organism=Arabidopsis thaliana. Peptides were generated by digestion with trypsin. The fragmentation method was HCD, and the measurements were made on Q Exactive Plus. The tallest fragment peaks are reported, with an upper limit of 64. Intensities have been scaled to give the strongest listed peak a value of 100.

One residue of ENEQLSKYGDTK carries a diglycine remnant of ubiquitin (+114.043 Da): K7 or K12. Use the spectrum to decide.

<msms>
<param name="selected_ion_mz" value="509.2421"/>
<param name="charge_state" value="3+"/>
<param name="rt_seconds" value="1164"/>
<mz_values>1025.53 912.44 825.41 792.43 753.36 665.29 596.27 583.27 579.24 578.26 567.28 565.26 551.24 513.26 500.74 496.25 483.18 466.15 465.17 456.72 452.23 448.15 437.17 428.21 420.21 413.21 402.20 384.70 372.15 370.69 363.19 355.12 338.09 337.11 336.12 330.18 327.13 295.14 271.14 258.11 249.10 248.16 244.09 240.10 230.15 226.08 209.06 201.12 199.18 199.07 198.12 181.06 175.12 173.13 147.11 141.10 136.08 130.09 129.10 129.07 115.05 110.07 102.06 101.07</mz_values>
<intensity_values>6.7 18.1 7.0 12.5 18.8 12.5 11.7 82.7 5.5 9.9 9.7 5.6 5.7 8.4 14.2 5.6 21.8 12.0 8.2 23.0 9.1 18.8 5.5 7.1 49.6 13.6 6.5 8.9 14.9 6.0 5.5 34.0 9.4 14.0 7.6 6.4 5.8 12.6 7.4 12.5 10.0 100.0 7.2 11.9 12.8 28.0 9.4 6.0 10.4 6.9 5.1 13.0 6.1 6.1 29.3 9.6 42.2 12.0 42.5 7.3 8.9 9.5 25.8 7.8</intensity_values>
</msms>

Site assignment: K7 (ENEQLSK(+114.04)YGDTK). Fits K7, not K12: y2 at 248.16, y4 at 420.21 and y5 at 583.27.

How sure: 0.99
Identified fragments:
147.11,y1
248.16,y2
363.19,y3
420.21,y4
583.27,y5
825.41,y6
413.21,y6 2+
912.44,y7
456.72,y7 2+
1025.53,y8
513.26,y8 2+
428.21,y10 3+
244.09,b2
129.10,y1-H2O
130.09,y1-NH3
230.15,y2-H2O
402.20,y4-H2O
565.26,y5-H2O
226.08,b2-H2O
355.12,b3-H2O
483.18,b4-H2O
596.27,b5-H2O
102.06,a1
173.13,internal LS-CO
201.12,internal LS
240.10,internal EQ-H2O
258.11,internal EQ
330.18,internal SK(+114.04)
336.12,internal YGD
372.15,internal NEQ
437.17,internal YGDT
578.26,internal K(+114.04)YGD
101.07,immonium Q
136.08,immonium Y